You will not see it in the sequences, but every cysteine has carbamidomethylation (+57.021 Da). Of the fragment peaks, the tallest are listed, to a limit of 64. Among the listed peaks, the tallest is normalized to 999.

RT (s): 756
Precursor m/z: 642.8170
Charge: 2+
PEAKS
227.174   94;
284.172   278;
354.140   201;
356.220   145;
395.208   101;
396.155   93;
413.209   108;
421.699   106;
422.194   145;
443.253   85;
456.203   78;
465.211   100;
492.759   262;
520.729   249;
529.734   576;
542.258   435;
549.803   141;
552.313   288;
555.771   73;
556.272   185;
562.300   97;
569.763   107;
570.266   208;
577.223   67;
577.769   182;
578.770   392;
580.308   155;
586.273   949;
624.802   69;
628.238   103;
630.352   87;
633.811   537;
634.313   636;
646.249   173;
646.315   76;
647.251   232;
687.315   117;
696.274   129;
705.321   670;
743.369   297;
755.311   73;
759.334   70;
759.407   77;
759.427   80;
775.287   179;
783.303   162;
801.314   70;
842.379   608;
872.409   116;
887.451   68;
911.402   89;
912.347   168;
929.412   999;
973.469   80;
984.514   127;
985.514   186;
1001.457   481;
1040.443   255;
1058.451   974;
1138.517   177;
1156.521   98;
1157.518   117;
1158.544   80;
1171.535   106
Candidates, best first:
1) LLESHYEEHK (toss-up)
2) ILESHYEEHK (toss-up)
Measured neutral mass: 1283.619 Da
Marked peaks (best match): 929.412 y(7)+ | 1058.451 y(8)+ | 586.273 y(9)++ | 705.321 y(5)+ | 634.313 p-NH3++ | 842.379 y(6)+ | 529.734 y(8)++ | 633.811 p-H2O++ | 1001.457 b(8)+ | 542.258 y(4)+ | 743.369 b(6)+ | 552.313 a(5)+ | 284.172 y(2)+ | 1040.443 y(8)-H2O+ | 520.729 y(8)-H2O++ | 354.140 int(ESH) | 577.769 y(9)-NH3++ | 1138.517 b(9)+ | 580.308 b(5)+ | 356.220 b(3)+ | 687.315 y(5)-H2O+ | 872.409 b(7)+ | 413.209 y(3)+ | 569.763 b(9)++ | 421.699 y(6)++ | 1171.535 y(9)+ | 395.208 y(3)-H2O+ | 465.211 y(7)++ | 562.300 b(5)-H2O+ | 227.174 b(2)+ | 396.155 int(EEH) | 911.402 y(7)-H2O+ | 443.253 b(4)+ | 973.469 a(8)+ | 456.203 y(7)-H2O++

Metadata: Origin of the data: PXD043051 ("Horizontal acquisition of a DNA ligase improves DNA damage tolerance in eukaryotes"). The biological source of the sample is Adineta vaga. The sample: material: whole animal soluble protein extract. The proteins had been digested by trypsin. What were the spectra measured on? timsTOF Pro.